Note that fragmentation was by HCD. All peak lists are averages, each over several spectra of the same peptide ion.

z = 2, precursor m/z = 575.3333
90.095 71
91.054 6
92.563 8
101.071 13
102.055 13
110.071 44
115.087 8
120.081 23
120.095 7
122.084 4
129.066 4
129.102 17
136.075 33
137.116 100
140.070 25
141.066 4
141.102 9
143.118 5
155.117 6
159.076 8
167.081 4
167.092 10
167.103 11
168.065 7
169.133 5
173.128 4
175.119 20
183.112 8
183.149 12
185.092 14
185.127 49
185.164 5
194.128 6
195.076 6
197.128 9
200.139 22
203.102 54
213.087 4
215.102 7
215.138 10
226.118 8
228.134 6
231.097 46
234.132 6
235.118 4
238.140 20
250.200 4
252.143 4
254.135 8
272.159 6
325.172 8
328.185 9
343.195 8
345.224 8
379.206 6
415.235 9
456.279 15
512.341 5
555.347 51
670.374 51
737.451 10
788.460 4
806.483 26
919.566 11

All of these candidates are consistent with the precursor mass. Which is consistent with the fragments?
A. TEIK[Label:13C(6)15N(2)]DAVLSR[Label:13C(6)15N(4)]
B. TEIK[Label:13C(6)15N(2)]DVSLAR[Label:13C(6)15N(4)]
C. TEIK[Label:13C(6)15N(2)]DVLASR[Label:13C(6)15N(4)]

Candidate C. Matching the b and y ions to the spectrum gives 7 for A, 7 for B and 9 for C.

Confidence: 99%
Explained peaks: 203.102: a2+, 670.374: y6+, 555.347: y5+, 185.127: y1+, 231.097: b2+, 806.483: y7+, 456.279: y4+, 102.055: immonium E, 919.566: y8+, 328.185: int DVL, 343.195: y3+, 272.159: y2+, 213.087: b2-H2O+